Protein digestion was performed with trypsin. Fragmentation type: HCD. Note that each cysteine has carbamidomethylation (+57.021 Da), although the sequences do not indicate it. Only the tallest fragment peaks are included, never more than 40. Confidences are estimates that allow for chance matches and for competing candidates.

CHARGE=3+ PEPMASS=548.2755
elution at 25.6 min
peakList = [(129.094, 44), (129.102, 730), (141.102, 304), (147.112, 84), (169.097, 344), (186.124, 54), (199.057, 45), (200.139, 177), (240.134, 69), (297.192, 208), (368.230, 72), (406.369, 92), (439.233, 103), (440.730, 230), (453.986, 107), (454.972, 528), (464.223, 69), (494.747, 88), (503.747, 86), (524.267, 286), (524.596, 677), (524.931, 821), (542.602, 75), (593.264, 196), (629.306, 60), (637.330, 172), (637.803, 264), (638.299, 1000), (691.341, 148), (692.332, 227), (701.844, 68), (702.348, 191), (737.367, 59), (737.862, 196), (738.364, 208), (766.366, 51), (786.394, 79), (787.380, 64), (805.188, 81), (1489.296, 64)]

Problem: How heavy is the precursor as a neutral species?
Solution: 1641.805 Da. Working: subtract the proton mass 1.00728 from the m/z, then multiply by 3.

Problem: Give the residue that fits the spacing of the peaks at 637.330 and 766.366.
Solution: Here the gap is 129.036, a match for glutamate (E) with its residue mass of 129.043.

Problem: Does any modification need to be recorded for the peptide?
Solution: Yes, this peptide has deamidation on Q13.

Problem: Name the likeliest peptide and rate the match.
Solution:
#1 APAKPGDEGKVEQ[+0.9840]GMK (prob. 99%)

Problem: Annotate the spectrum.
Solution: 129.102 [y1-H2O] | 141.102 [a2] | 147.112 [y1] | 169.097 [b2] | 186.124 [internal GK] | 200.139 [internal AK] | 240.134 [b3] | 297.192 [internal PAK] | 368.230 [b4] | 439.233 [y8++] | 464.223 [y4] | 494.747 [y9-H2O++] | 503.747 [y9++] | 524.596 [y15+++] | 524.931 [y15+++ M+1] | 542.602 [p-NH3+++] | 593.264 [y5] | 637.330 [b7] | 638.299 [y12++] | 692.332 [y6] | 702.348 [y13++] | 737.862 [y14++] | 738.364 [y14++ M+1] | 766.366 [b8] | 786.394 [y15++]